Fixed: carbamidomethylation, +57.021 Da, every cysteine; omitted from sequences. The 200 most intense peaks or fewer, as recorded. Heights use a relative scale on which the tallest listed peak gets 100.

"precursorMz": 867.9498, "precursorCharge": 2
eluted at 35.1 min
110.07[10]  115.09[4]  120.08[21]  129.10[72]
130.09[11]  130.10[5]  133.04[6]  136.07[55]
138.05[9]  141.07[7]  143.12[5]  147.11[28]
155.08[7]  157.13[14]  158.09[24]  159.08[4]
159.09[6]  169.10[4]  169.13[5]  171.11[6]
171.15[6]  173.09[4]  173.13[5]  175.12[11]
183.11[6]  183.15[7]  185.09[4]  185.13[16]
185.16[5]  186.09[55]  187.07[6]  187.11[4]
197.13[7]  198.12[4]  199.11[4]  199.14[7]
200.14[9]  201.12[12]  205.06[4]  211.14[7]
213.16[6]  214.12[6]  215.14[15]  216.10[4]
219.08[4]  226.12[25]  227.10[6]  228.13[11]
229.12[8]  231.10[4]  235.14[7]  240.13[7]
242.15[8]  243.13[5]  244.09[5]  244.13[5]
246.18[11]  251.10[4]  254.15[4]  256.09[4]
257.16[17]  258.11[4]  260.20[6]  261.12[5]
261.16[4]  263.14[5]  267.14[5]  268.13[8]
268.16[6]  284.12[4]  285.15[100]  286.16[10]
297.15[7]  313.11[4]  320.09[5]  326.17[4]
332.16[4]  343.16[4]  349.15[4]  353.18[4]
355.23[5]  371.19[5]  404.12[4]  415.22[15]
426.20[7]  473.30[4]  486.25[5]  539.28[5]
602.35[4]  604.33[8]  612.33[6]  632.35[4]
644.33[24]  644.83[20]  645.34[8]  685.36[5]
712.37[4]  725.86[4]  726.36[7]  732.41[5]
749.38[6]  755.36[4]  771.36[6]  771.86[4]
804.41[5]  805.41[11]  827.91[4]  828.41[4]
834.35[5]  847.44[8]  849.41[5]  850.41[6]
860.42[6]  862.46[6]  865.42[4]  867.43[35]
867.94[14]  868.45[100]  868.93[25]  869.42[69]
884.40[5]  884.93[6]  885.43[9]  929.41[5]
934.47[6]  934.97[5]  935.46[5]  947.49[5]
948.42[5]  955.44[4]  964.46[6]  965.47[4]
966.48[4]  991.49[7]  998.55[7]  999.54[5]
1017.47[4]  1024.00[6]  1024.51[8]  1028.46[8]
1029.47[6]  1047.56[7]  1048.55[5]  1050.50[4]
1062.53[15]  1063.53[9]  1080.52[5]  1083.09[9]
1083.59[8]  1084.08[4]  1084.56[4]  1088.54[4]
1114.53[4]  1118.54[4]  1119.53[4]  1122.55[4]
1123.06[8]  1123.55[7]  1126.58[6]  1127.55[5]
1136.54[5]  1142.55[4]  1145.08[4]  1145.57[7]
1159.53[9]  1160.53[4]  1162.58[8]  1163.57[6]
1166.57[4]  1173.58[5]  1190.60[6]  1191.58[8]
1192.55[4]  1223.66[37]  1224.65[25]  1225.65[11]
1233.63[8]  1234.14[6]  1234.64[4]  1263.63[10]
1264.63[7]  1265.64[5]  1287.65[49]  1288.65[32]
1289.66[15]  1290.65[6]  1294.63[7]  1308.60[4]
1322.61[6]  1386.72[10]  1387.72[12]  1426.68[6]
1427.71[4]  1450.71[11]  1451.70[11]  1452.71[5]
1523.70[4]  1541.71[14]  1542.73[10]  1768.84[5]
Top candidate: NAVYPQAELM[Oxidation]ENVLK
ID confidence: 90%
Formula: C76H123N19O25S | Error: +11.1 ppm | Intensity explained: 38% | Bond coverage: 12 of 14 | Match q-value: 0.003 | Peptide ends: one end was not made by the enzyme | Order taken from the database: N1-A2, N12-V13
Ions assigned: 129.10 y1-H2O | 130.09 y1-NH3 | 130.10 y1-H2O isotope | 136.07 Y immonium | 147.11 y1 | 158.09 a2 | 186.09 b2 | 257.16 a3 | 260.20 y2 | 267.14 b3-H2O | 268.13 b3-NH3 | 285.15 b3 | 286.16 b3 isotope | 297.15 int(PQA) | 343.16 int(ENV) | 426.20 int(PQAE) | 473.30 y4 | 602.35 y5 | 612.33 y11-CH4SO²⁺ | 644.33 y11²⁺ | 644.83 y11²⁺ isotope | 645.34 y11²⁺ 2nd isotope | 725.86 y12²⁺ | 726.36 b7-H2O | 749.38 y6 | 862.46 y7 | 991.49 y8 | 1062.53 y9 | 1063.53 y9 isotope | 1173.58 y10-NH3 | 1190.60 y10 | 1223.66 y11-CH4SO | 1224.65 y11-CH4SO isotope | 1225.65 y11-CH4SO 2nd isotope | 1287.65 y11 | 1288.65 y11 isotope | 1289.66 y11 2nd isotope | 1450.71 y12 | 1451.70 y12 isotope | 1452.71 y12 2nd isotope

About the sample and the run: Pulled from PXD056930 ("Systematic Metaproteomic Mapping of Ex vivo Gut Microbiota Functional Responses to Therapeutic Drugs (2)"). Sample conditions: organism: human gut metagenome; material: feces (ex vivo cultured gut microbiota). Peptides were produced with trypsin as the protease. The peptide ions were fragmented by HCD; the mass spectrometer was Orbitrap Exploris 480.